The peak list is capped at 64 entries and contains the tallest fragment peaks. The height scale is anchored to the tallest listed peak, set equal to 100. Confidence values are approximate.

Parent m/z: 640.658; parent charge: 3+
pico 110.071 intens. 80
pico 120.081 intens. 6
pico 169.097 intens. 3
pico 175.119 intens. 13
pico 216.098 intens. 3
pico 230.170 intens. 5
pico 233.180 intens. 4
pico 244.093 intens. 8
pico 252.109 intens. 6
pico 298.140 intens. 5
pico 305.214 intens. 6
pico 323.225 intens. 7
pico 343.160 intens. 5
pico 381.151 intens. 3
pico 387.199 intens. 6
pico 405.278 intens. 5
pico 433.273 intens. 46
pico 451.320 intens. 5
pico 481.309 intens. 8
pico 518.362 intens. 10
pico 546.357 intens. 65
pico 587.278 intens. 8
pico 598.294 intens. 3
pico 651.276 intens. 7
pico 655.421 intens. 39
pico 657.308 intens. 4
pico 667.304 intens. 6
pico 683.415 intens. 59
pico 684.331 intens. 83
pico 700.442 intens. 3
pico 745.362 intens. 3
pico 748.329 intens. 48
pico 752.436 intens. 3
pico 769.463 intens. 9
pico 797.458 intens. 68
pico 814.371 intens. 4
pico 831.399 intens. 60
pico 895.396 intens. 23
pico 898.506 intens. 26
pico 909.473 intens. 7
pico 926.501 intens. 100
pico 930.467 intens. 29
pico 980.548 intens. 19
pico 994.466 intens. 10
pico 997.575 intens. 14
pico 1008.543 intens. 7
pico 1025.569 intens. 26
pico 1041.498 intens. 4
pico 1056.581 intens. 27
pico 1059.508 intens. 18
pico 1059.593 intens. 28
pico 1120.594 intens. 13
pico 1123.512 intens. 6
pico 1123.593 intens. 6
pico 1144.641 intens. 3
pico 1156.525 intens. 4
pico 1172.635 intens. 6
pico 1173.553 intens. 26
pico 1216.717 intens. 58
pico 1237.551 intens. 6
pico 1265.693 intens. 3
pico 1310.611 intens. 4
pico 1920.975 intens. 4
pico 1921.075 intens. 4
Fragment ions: {"175.119": "y1", "651.276": "y5", "748.329": "y6", "895.396": "y7", "994.466": "y8", "1123.512": "y9", "1237.551": "y10", "433.273": "b1", "546.357": "b2", "683.415": "b3", "797.458": "b4", "926.501": "b5", "1025.569": "b6", "1172.635": "b7", "387.199": "y3-CH4SO", "587.278": "y5-CH4SO", "684.331": "y6-CH4SO", "831.399": "y7-CH4SO", "930.467": "y8-CH4SO", "1059.508": "y9-CH4SO", "1173.553": "y10-CH4SO", "1310.611": "y11-CH4SO", "909.473": "b5-NH3", "1008.543": "b6-NH3", "405.278": "a1", "518.362": "a2", "655.421": "a3", "769.463": "a4", "898.506": "a5", "997.575": "a6", "1144.641": "a7", "169.097": "int. PA", "216.098": "int. NE-CO", "244.093": "int. NE", "252.109": "int. HN", "298.140": "int. PAE", "343.160": "int. NEV", "381.151": "int. HNE", "110.071": "imm. H", "120.081": "imm. F", "305.214": "intact tag"}
Peptide candidates:
- [TMTpro]-QLHNEVFPAEM[Oxidation]ER, 0.99
Elemental formula: C77[13C]7H131N21[15N]2O26S | Calculated mass: 1918.9532 Da | Share of listed intensity explained: 81% | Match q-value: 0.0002 | Observed mass: 1918.952 Da

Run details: Sample from Rattus norvegicus. Sample conditions: material: hippocampus; time: aged (70 weeks old at start); tmt mix: ethanol gavage and water gavage rats; fraction: 16. The proteins underwent trypsin digestion. MS instrument: Q Exactive HF.